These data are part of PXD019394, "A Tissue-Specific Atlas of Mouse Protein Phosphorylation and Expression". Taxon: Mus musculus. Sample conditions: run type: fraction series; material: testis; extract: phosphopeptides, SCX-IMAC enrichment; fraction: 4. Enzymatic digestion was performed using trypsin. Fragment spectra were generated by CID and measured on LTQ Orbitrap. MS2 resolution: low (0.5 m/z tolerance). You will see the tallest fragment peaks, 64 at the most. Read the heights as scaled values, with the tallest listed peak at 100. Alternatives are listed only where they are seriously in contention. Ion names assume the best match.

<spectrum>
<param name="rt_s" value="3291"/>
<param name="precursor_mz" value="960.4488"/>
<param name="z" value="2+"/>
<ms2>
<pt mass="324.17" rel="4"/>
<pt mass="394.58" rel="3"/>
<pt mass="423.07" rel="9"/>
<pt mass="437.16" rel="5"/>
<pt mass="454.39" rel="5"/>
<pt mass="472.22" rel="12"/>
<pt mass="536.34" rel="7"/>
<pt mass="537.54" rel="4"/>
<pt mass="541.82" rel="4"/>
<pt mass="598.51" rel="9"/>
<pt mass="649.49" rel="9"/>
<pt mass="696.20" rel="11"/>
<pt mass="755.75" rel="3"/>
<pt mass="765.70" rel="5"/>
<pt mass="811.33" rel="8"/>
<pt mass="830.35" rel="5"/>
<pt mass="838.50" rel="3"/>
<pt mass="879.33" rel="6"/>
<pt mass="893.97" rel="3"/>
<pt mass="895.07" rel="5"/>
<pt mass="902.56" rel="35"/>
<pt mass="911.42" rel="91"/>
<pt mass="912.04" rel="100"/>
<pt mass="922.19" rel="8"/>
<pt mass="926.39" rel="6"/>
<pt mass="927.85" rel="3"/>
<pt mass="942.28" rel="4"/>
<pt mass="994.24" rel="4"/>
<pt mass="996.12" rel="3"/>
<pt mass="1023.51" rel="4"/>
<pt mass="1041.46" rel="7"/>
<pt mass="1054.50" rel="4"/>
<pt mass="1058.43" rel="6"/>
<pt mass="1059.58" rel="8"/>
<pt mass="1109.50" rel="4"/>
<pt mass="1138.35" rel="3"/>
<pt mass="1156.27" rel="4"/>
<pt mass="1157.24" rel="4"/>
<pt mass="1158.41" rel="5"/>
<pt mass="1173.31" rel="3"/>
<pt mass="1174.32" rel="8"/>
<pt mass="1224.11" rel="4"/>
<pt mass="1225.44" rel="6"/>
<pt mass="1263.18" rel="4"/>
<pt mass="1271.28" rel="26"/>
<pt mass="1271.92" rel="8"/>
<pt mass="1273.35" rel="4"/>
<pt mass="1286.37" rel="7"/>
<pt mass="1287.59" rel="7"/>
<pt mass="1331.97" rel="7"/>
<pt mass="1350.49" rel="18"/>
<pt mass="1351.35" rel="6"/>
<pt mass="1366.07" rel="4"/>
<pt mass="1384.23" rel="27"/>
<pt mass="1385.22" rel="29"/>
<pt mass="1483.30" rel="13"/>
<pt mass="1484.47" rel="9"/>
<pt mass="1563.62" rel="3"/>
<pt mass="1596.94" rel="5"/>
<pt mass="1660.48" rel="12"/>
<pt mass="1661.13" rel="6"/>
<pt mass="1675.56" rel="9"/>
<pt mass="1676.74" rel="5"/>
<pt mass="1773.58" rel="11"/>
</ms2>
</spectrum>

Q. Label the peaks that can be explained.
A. b3 (324.17); b4 (437.16); y4 (472.22); b5 (536.34); b6 (649.49); y6 (696.20); y7 (811.33); b8 (879.33); precursor-98^2 (911.42); y8 (926.39); y9 (1041.46); y10-98 (1058.43); b10 (1109.50); y10-18 (1138.35); y10 (1156.27); y11-98 (1173.31); y11 (1271.28); y12-98 (1286.37); b13-98 (1350.49); b13-98 isotope (1351.35); y12 (1384.23); y13 (1483.30); y13 isotope (1484.47); b15 (1660.48); b16-98 (1675.56); b16-98 isotope (1676.74); b16 (1773.58)

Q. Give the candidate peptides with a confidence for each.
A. LPLIVIDDDDDGS[+79.9663]PDLK
Conf.: confident

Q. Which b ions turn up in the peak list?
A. b3, b4, b5, b6, b8, b10, b15 and b16.

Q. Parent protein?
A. Germ cell nuclear acidic protein (Gcna, A0A1D9BZF0), residues 106 to 122.

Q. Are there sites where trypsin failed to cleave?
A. Missed sites: 0.

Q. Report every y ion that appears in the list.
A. y4, y6, y7, y8, y9, y10, y11, y12 and y13.